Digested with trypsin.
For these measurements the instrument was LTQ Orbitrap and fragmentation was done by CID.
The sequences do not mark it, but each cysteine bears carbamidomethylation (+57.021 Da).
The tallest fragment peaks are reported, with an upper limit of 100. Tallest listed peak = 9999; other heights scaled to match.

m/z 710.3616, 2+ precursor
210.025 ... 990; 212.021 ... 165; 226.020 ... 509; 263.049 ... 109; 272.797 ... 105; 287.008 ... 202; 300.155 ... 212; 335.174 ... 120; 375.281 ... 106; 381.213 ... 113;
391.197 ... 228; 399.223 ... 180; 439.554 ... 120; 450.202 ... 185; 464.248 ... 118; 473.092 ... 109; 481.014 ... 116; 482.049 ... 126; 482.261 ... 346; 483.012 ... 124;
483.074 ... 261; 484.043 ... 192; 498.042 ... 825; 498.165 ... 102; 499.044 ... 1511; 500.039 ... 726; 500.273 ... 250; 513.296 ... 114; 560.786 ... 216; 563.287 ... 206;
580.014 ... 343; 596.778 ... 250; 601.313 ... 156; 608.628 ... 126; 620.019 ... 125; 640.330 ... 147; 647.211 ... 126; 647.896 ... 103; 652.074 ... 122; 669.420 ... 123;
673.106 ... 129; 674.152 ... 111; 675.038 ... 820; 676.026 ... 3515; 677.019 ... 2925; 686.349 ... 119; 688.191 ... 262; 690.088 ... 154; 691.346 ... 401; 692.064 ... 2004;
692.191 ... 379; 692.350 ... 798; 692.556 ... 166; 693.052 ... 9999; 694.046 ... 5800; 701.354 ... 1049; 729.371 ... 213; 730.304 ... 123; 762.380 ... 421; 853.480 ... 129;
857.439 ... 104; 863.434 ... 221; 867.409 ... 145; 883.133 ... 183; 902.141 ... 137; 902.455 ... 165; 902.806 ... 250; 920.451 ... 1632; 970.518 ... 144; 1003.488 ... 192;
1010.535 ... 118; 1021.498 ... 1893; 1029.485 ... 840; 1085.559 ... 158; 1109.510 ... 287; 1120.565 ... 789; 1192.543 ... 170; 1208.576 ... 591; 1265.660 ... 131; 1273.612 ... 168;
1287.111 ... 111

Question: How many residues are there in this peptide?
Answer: It has 14 residues.

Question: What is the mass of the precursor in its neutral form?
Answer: Applying (m/z − 1.00728) × 2 yields 1418.709 Da.

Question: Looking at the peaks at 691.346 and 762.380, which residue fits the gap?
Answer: The gap equals 71.034 and corresponds to alanine (A), which has a residue mass of 71.037.

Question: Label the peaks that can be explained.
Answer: 335.174 is y3 +GMK, 450.202 is y4 +D, 563.287 is y5 +L, 691.346 is y6 +Q, 762.380 is y7 +A, 863.434 is y8 +T, 920.451 is y9 +G, 1021.498 is y10 +T, 1120.565 is y11 +V, 560.786 is y11^2, 300.155 is b3 +EAV, 399.223 is b4 +V, 500.273 is b5 +T, 729.371 is b8 +GTA, 857.439 is b9 +Q, 970.518 is b10 +L, 1085.559 is b11 +D, 1273.612 is b13 +GM, 1003.488 is y10-18, 601.313 is y12-18^2, 381.213 is b4-18, 482.261 is b5-18, 640.330 is b7-18, 701.354 is prec-18^2

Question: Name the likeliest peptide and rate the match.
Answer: EAVVTGTAQLDGMK - near certain